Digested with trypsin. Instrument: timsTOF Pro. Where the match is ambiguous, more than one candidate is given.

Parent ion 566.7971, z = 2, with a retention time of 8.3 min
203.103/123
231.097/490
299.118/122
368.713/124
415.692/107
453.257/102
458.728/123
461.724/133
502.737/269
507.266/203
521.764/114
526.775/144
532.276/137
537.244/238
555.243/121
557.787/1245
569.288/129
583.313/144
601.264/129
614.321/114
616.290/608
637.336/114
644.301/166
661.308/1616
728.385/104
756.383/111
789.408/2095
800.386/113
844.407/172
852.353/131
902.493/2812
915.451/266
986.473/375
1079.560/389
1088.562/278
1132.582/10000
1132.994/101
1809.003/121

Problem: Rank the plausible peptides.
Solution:
- TEIKEENAAK (0.99)

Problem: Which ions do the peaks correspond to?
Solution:
m/z 203.103: a2
m/z 231.097: b2
m/z 507.266: y9-18^2
m/z 532.276: y5
m/z 557.787: prec-18^2
m/z 583.313: b5-18
m/z 644.301: y6-17
m/z 661.308: y6
m/z 789.408: y7
m/z 844.407: b7
m/z 902.493: y8
m/z 915.451: b8
m/z 986.473: b9
m/z 1132.582: prec

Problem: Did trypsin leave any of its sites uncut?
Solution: 1 found, after K4.